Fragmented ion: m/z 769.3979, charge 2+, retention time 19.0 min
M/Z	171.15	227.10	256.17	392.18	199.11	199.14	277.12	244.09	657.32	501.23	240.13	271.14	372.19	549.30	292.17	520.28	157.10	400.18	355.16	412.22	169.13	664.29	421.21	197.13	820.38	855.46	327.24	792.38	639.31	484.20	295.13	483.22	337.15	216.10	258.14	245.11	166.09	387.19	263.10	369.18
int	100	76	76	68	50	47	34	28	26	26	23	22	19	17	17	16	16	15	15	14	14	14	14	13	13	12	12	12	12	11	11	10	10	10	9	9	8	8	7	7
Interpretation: VVGVNEKEYKPEF
Confidence in the match: 0.99
Theoretical neutral mass: 1536.7824 Da
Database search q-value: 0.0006
Observed mass: 1536.781 Da
Interpreted peaks: 157.10 -> int VG, 166.09 -> y1, 171.15 -> a2, 199.11 -> int PE-CO, 199.14 -> b2, 216.10 -> int NE-CO, 227.10 -> int PE, 240.13 -> int EK-H2O, 244.09 -> int NE, 256.17 -> b3, 258.14 -> int EK, 271.14 -> int GVN, 277.12 -> y2-H2O, 292.17 -> int YK, 295.13 -> y2, 369.18 -> int EKE-H2O, 372.19 -> int NEK, 387.19 -> int EKE, 392.18 -> y3, 400.18 -> int GVNE, 421.21 -> int KEY, 501.23 -> int NEKE, 520.28 -> y4, 549.30 -> int KEYK, 855.46 -> b8

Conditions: The sample comes from Medicago x varia. Peptides from in vitro digestion extracted as in published meat-digestion protocol; identification by high-resolution LC-MS/MS (LTQ Orbitrap Velos, Q Exactive HF), label-free quantitation of peptidomic and proteomic data. Sample preparation did not include digestion with a protease.